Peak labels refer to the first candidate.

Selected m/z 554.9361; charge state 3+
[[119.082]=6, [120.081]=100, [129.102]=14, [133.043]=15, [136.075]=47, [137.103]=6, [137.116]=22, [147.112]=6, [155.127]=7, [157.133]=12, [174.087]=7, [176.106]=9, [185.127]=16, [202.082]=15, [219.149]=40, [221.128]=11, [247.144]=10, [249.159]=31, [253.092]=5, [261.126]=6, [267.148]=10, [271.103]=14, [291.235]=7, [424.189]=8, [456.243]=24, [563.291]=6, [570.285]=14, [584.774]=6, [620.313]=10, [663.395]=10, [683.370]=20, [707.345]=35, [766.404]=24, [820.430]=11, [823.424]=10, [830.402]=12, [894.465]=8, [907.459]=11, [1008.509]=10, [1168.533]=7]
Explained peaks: 120.081 -> F immonium, 133.043 -> C(cam) immonium, 137.116 -> y1-H2O, 155.127 -> y1, 219.149 -> a2, 247.144 -> b2, 291.235 -> y2, 584.774 -> y10++, 663.395 -> y6, 823.424 -> y7, 894.465 -> y8, 1008.509 -> y9, 1168.533 -> y10
Interpretation: VFFTC[+57.0215]NAC[+57.0215]GESVK[+8.0142]K[+8.0142]
How sure: firm, 98%
Elemental formula: C59[13C]12H111N15[15N]4O22S2 | Theoretical neutral mass: 1661.7876 Da | Mass error: -0.7 ppm | Matched intensity: 39% | Backbone bonds with an ion: 8 of 13 | Protein match: Cell growth-regulating nucleolar protein (LYAR, Q9NX58) | Position in protein: 2-15 | Measured neutral mass: 1661.786 Da | Residues whose order the peaks leave open: V1-F2, F3-T4, G9-V12

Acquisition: The biological source of the sample is Homo sapiens. The sample: strain: HEK293T; material: nuclear extract pull-down; extract: mononucleosome pull-down, in-gel digest; bait: H2AK119ub1 mononucleosome and unmodified H2A mononucleosome mixed. enzyme=trypsin. Spectra from Q Exactive, fragmentation method HCD.